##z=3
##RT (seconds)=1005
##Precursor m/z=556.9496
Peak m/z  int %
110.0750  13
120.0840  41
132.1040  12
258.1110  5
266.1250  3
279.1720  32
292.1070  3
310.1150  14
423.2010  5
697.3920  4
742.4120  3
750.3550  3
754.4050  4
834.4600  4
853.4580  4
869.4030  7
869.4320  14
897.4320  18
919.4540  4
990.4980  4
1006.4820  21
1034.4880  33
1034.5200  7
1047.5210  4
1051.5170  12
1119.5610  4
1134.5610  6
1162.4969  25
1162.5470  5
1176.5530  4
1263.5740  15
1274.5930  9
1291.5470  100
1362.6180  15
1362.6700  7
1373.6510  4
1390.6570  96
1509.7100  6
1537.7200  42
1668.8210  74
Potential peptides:
1) DGHLNRGFHQEVFL: firm
Calculated mass: 1667.8168 Da; Mass error: +6.1 ppm; Share of listed intensity explained: 53%; Bonds covered: 8 of 13; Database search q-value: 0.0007; Protein match: 45 kDa calcium-binding protein (SDF4, Q9BRK5); Observed mass: 1667.827 Da; Residues whose order the peaks leave open: D1-H3, N5-G7, E11-V12
Fragment annotation:
m/z 132.10: y1
m/z 279.17: y2
m/z 292.11: b3-H2O
m/z 310.12: b3
m/z 423.20: b4
m/z 750.36: b7
m/z 869.43: a8
m/z 897.43: b8
m/z 919.45: y7
m/z 1034.49: b9
m/z 1162.55: b10
m/z 1362.67: a12
m/z 1373.65: b12-NH3
m/z 1390.66: b12
m/z 1537.72: b13
m/z 1668.82: parent

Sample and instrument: Origin (species): Homo sapiens. Conditions of this sample: run type: fraction series; strain: IHW09084; material: HLA-homozygous B lymphoblastoid cells; medium: RPMI with 15% fetal bovine serum and sodium pyruvate; extract: HLA-DQ-bound peptides (SPVL3 antibody affinity eluate); fraction: RP-HPLC fraction 21. There was no protease digestion in this experiment. Data were collected on TripleTOF 5600.